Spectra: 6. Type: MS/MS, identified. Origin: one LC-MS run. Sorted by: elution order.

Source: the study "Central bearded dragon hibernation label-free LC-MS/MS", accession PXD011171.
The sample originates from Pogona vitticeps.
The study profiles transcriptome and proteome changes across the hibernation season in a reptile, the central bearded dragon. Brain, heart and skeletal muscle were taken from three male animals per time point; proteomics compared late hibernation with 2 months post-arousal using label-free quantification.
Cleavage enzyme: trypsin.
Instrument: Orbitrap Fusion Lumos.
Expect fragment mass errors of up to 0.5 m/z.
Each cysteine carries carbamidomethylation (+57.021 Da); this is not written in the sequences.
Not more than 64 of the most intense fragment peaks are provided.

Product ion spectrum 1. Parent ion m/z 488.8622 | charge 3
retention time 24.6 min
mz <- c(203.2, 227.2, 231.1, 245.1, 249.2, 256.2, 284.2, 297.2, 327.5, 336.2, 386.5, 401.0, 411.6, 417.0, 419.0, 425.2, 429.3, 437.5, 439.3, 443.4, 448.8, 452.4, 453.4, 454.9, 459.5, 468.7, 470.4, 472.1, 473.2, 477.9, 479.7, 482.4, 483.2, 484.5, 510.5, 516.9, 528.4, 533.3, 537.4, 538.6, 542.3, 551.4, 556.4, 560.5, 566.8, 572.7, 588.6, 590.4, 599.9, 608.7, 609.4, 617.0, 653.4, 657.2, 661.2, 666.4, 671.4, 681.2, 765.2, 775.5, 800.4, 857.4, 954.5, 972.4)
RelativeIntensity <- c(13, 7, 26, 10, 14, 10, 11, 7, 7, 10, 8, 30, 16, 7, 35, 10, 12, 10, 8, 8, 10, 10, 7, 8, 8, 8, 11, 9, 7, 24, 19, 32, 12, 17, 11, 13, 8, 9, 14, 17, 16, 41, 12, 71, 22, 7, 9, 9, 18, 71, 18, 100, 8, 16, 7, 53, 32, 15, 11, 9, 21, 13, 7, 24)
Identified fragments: b11^2 at 608.7 | b12^2 at 666.4 | b10^2 at 551.4 | b6 at 671.4 | b7^2 at 401.0 | y2-H2O at 231.1 | b9-H2O^2 at 477.9 | b9 at 972.4 | b7 at 800.4 | b11-H2O^2 at 599.9 | b10-H2O^2 at 542.3 | y2 at 249.2 | b8 at 857.4 | p-H2O^3 at 483.2 | b5 at 556.4 | b8^2 at 429.3 | b6^2 at 336.2 | a5 at 528.4 | b6-H2O at 653.4 | b9-H2O at 954.5
Rank 1: KRAAEDEGDEDDD
Assignment confidence: high
Chemical formula: C55H85N17O30
Precursor mass error: -0.0 ppm
Share of listed intensity explained: 40%
Source protein: Acidic leucine-rich nuclear phosphoprotein 32 family member (ANP32E, A0A6J0U6F7)

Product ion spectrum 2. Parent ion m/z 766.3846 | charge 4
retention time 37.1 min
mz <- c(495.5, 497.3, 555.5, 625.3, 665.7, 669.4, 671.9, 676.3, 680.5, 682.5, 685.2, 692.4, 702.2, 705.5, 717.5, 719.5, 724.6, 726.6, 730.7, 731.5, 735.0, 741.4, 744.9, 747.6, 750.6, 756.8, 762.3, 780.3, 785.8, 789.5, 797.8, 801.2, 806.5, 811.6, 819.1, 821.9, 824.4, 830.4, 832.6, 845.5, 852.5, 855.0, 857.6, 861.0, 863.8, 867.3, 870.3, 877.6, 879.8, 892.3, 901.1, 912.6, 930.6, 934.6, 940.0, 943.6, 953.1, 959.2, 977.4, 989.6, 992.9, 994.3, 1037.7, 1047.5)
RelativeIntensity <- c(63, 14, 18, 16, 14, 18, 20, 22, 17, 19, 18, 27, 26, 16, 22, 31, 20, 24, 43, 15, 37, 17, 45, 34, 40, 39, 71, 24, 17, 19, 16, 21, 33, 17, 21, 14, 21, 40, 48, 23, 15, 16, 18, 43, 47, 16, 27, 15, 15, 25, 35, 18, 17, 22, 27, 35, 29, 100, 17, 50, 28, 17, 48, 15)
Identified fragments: y26^3 at 959.2 | p-H2O^4 at 762.3 | y9^2 at 495.5 | y9 at 989.6 | b19^2 at 1037.7 | y23^3 at 863.8 | y22^3 at 830.4 | y21^3 at 806.5 | y5 at 625.3 | y4 at 497.3
Rank 1: STGDLTASEAKNEPKYHEDPPVAQPKPR
Assignment confidence: high
Chemical formula: C132H208N38O46
Precursor mass error: -0.4 ppm
Share of listed intensity explained: 27%
Source protein: Tight junction protein 2 isoform X1 (TJP2, A0ABM5FS99)

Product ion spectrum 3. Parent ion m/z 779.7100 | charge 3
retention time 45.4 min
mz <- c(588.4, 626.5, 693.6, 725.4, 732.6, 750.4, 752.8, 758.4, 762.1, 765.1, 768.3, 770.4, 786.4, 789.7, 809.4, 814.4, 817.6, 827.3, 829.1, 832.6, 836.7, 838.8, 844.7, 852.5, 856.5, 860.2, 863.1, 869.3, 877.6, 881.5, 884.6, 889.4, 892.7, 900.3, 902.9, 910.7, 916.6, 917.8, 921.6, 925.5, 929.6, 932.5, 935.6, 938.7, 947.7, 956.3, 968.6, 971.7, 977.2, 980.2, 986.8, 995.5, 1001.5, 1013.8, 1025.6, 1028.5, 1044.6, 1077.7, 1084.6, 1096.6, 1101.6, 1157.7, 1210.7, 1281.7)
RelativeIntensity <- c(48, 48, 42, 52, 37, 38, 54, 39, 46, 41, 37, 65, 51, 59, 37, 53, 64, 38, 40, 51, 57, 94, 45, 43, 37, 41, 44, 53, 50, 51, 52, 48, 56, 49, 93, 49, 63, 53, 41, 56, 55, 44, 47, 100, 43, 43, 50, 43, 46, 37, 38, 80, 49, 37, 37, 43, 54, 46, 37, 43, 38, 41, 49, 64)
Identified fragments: y16^2 at 938.7 | y14^2 at 838.8 | y7 at 817.6 | y8 at 916.6 | y9 at 1044.6 | y5 at 588.4 | y10 at 1157.7
Rank 1: ALYNAECQETIQVTKPCSPK
Assignment confidence: high
Chemical formula: C99H161N27O34S2
Precursor mass error: -2.5 ppm
Share of listed intensity explained: 15%
Source protein: Midkine (MDK, A0A6J0U8C4)

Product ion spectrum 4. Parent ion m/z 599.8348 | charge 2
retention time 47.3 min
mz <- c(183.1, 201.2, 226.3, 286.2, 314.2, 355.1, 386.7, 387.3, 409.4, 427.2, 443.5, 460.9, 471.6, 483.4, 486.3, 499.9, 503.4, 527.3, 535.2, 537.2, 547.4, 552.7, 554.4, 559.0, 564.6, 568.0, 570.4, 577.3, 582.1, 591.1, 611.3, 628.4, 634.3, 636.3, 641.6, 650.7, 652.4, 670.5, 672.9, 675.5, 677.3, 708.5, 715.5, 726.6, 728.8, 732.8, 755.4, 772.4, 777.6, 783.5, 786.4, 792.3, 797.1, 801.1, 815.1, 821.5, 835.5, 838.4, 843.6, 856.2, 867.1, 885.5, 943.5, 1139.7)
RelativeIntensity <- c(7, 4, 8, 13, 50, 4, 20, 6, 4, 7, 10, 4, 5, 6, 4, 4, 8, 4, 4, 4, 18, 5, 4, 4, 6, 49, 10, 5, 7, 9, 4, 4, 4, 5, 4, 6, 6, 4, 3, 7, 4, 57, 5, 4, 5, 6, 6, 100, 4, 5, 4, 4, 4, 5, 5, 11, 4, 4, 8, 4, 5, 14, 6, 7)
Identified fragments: y6 at 772.4 | b3 at 314.2 | y6^2 at 386.7 | y4 at 547.4 | y7 at 885.5 | a3 at 286.2 | y7^2 at 443.5 | p-H2O^2 at 591.1 | y5 at 675.5 | b4 at 427.2 | b2-H2O at 183.1 | b6 at 652.4 | y6-NH3 at 755.4 | b2 at 201.2 | y8^2 at 499.9 | b4-H2O at 409.4
Rank 1: [+42.0106]-SALLPKPQM[+15.9949]R
Assignment confidence: high
Chemical formula: C52H91N15O15S
Precursor mass error: +0.9 ppm
Share of listed intensity explained: 45%
Source protein: Cytochrome c oxidase subunit 6C (COX6C, A0ABM5GCA5)

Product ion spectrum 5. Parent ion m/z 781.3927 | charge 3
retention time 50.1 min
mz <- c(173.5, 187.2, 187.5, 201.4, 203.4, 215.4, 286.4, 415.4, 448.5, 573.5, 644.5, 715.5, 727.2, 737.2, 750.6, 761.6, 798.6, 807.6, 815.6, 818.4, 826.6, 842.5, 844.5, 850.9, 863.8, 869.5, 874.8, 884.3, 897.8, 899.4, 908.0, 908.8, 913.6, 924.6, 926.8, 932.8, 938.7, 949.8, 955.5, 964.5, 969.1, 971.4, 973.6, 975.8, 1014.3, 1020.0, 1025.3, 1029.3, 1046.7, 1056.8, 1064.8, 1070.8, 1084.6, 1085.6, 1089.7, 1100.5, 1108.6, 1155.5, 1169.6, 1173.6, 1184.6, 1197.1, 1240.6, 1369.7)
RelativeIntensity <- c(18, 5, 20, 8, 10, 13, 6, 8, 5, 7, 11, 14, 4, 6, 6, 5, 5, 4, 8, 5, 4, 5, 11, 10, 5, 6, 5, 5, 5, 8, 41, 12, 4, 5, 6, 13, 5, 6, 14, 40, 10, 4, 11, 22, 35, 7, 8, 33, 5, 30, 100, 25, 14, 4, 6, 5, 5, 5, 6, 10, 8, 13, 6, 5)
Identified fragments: y20^2 at 1064.8 | y17^2 at 908.0 | y18^2 at 964.5 | b19^2 at 1014.3 | y19^2 at 1029.3 | b20^2 at 1070.8 | y7 at 715.5 | y9-H2O or y18-H2O^2 at 955.5 | y10-H2O at 1084.6 | b2 at 215.4 | y6 at 644.5 | y8 at 844.5 | y9 at 973.6 | y2 at 203.4 | y16^2 at 850.9 | y11 at 1173.6 | b4 at 415.4 | y15^2 at 815.6 | y5 at 573.5 | b3 at 286.4 | b11 at 1169.6 | b13 at 1369.7 | a2 at 187.2 | y8-H2O at 826.6
Rank 1: TLAEINANRADAEEEAATRIPS
Assignment confidence: high
Chemical formula: C96H160N30O38
Precursor mass error: +2.3 ppm
Share of listed intensity explained: 58%
Source protein: Cytoplasmic dynein 1 intermediate chain 2 (DYNC1I2, A0A6J0UVV3)

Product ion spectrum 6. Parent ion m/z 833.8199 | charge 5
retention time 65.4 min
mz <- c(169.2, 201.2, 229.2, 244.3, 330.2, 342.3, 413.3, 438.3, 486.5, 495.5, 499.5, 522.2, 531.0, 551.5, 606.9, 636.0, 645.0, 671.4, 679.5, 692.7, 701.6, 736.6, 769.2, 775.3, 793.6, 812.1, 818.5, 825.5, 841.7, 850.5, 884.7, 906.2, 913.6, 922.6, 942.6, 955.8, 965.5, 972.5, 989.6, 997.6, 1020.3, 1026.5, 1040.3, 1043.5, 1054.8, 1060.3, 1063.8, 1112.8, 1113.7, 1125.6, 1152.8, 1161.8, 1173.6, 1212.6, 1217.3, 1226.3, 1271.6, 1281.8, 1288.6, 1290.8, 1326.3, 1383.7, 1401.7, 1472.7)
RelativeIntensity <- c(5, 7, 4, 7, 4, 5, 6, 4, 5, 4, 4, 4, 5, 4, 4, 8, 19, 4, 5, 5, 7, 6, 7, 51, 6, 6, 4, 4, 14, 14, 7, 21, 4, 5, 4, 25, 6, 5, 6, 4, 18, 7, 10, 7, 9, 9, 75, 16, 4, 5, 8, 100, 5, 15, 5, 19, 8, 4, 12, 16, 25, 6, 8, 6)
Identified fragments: y23^2 at 1161.8 | y21^2 at 1063.8 | y26^2 at 1326.3 | y19^2 at 955.8 | y18^2 at 906.2 | y24^2 at 1226.3 | b11^2 at 645.0 | y20^2 at 1020.3 | y25^2 at 1290.8 | y22^2 at 1112.8 | y13 at 1212.6 | y10 at 850.5 | y17^2 at 841.7 | b11 at 1288.6 | b11-H2O^2 at 636.0 | b12 at 1401.7 | b11-NH3 at 1271.6 | b9-NH3 at 1043.5 | y2 at 244.3 | b8 at 989.6 | b12-H2O at 1383.7 | y11 at 965.5 | b16^2 at 922.6 | y7 at 679.5 | b8-NH3 at 972.5 | y12 at 1125.6 | b10 at 1173.6 | a2 at 229.2 | y13^2 at 606.9 | y4 at 438.3 | y5 at 551.5
Rank 1: QKEVNENFAIDLIAEEPVSEVETRVISCDGGGGALGHPK
Assignment confidence: high
Chemical formula: C178H286N50O63S
Precursor mass error: +4.7 ppm
Share of listed intensity explained: 68%
Source protein: NADH dehydrogenase [ubiquinone] iron-sulfur protein 6, mitochondrial (NDUFS6, A0A6J0TWA4)